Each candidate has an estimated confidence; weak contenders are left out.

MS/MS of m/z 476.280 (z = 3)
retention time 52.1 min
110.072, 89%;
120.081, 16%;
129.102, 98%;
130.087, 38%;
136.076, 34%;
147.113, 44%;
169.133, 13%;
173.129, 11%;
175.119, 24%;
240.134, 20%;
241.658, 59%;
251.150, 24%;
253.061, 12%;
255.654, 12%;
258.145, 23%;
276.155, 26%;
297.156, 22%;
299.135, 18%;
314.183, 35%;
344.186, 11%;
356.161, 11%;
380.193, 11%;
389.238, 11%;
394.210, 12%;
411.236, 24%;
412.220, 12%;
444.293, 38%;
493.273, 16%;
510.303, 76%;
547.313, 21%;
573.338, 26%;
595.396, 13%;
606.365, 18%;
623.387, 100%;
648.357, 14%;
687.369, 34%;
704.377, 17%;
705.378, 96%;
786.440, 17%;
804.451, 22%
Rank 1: KGQPVLVGTASIEK
Probability: 99%
Other contenders: none
Modifications: none
Calculated monoisotopic mass: 1425.8191 Da
Matched intensity: 64%
Bond coverage: 10 of 13
Protein: Protein translocase subunit SecA (secA, A0AAI8MM41)
Residues: 432-445
Organism: Helicobacter cinaedi
Precursor neutral mass: 1425.818 Da
Stretches of unproven order: K1-Q3, A10-S11
Fragment ions:
110.072, 89% "unassigned";
120.081, 16% "unassigned";
129.102, 98% "y1-H2O";
130.087, 38% "y1-NH3";
136.076, 34% "unassigned";
147.113, 44% "y1";
169.133, 13% "unassigned";
173.129, 11% "unassigned";
175.119, 24% "unassigned";
240.134, 20% "unassigned";
241.658, 59% "unassigned";
251.150, 24% "unassigned";
253.061, 12% "unassigned";
255.654, 12% "b5++";
258.145, 23% "y2-H2O";
276.155, 26% "y2";
297.156, 22% "b3-NH3";
299.135, 18% "unassigned";
314.183, 35% "b3";
344.186, 11% "y7-H2O++";
356.161, 11% "unassigned";
380.193, 11% "unassigned";
389.238, 11% "y3";
394.210, 12% "b4-NH3";
411.236, 24% "b4";
412.220, 12% "unassigned";
444.293, 38% "unassigned";
493.273, 16% "b5-NH3";
510.303, 76% "b5";
547.313, 21% "y5";
573.338, 26% "unassigned";
595.396, 13% "a6";
606.365, 18% "b6-NH3";
623.387, 100% "b6";
648.357, 14% "y6";
687.369, 34% "y7-H2O";
704.377, 17% "unassigned";
705.378, 96% "y7";
786.440, 17% "y8-H2O";
804.451, 22% "y8"
Probably co-isolated: LHEKVDMEGIVR [z=3] - y1 175.119, b2 251.150, b3 380.193, y4 444.293, y5 573.338, y6 704.377

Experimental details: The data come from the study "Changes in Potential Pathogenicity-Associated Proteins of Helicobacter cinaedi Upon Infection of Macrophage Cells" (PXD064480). The sample comes from Helicobacter cinaedi CCUG 18818 = ATCC BAA-847. Recorded for this sample: strain: ATCC BAA-847. Digestion of the proteins employed trypsin. The measurements were made on Q Exactive HF.